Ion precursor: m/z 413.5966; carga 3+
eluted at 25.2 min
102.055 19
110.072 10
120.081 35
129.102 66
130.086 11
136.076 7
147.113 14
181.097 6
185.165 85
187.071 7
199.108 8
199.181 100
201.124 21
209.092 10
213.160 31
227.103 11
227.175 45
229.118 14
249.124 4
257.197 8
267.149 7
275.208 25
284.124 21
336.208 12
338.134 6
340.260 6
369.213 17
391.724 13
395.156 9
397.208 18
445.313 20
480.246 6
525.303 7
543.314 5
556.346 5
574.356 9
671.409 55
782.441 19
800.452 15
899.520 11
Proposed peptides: {"LLLVEPEGIKK": "99%"}
Modified residues: none | Error: +2.7 ppm | Matched intensity: 86% | Cleavages seen: 8 of 10 | Protein match: Alpha-2-macroglobulin (A2M, F6QAD8) | Protein positions: 897-907 | Measured neutral mass: 1237.768 Da | Order not shown by the fragments: G8-I9
Peak labels:
- 102.055: E immonium
- 129.102: y1-H2O
- 130.086: y1-NH3
- 147.113: y1
- 185.165: internal LV-CO
- 187.071: internal EG
- 199.108: internal EP-CO
- 199.181: a2
- 201.124: internal VE-CO
- 209.092: internal EP-H2O
- 213.160: internal LV
- 227.103: internal EP
- 227.175: b2
- 229.118: internal VE
- 257.197: y2-H2O
- 275.208: y2
- 284.124: internal PEG
- 336.208: y6++
- 340.260: b3
- 391.724: y7-H2O++
- 397.208: internal PEGI
- 445.313: y4
- 525.303: internal PEGIK
- 556.346: y5-H2O
- 574.356: y5
- 671.409: y6
- 782.441: y7-H2O
- 800.452: y7
- 899.520: y8

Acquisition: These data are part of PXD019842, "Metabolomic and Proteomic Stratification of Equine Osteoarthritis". The sample material stems from Equus caballus. Cleavage enzyme: trypsin. Run on Q Exactive.